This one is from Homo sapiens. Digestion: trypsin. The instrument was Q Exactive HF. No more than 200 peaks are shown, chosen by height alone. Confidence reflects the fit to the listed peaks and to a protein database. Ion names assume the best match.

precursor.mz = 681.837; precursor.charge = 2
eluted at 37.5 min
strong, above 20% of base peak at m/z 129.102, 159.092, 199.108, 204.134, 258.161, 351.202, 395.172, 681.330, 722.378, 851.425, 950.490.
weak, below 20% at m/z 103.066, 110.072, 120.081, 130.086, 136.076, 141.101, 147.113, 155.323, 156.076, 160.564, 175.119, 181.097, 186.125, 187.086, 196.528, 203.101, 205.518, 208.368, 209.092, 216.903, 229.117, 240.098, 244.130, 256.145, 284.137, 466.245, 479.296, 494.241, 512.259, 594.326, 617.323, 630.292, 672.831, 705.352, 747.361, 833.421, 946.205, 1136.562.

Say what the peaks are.
120.081 -> immonium F | 129.102 -> y1-H2O | 130.086 -> y1-NH3 | 147.113 -> y1 | 159.092 -> immonium W | 186.125 -> y2-H2O | 199.108 -> a2 | 204.134 -> y2 | 209.092 -> b2-H2O | 229.117 -> internal VE | 244.130 -> internal DK | 256.145 -> internal PW-CO | 284.137 -> internal PW | 351.202 -> y3 | 395.172 -> b3-H2O | 479.296 -> y4 | 494.241 -> b4-H2O | 512.259 -> b4 | 594.326 -> y5 | 617.323 -> y10²⁺ | 672.831 -> parent-H2O²⁺ | 705.352 -> y6-NH3 | 722.378 -> y6 | 833.421 -> y7-H2O | 851.425 -> y7 | 950.490 -> y8 | 1136.562 -> y9

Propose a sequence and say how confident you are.
EPWVEQDKFGK (prob. 99%)

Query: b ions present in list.
b4.

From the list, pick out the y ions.
y1, y2, y3, y4, y5, y6, y7, y8, y9 and y10.